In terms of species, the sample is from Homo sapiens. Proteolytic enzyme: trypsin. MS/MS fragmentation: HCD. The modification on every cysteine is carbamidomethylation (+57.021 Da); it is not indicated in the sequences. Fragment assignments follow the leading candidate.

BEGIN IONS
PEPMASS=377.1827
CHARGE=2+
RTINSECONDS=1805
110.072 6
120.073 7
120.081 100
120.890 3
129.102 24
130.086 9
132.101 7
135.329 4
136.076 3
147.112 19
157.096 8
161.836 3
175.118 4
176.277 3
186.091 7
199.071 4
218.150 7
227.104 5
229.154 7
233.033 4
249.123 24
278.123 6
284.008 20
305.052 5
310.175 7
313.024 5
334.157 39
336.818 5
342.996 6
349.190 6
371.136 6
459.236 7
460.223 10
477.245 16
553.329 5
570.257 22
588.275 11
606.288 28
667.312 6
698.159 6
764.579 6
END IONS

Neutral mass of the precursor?
The calculation (m/z − 1.00728) × 2 returns 752.351 Da.

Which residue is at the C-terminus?
Lysine, symbol K.

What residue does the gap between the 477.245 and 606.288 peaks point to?
Gap of 129.043 observed, consistent with residue mass 129.043 for glutamate (E).

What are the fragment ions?
y1 (147.11); y2 (218.15); y3 (349.19); y4 (477.25); y5 (606.29); y1-18 (129.10); y1-17 (130.09); y4-18 (459.24); y4-17 (460.22); y5-18 (588.28); a2 (249.12); imm F (120.08)

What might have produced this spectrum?
FEQMAK (prob. 0.99)

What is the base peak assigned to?
Assignment for m/z 120.081: imm F, i.e. the immonium ion of phenylalanine.

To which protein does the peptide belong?
Nexilin (NEXN, Q0ZGT2), residues 517 to 522.

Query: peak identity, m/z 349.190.
m/z 349.190 = y3; the last 3 residues (MAK), charge 1+.

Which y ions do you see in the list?
y1, y2, y3, y4 and y5.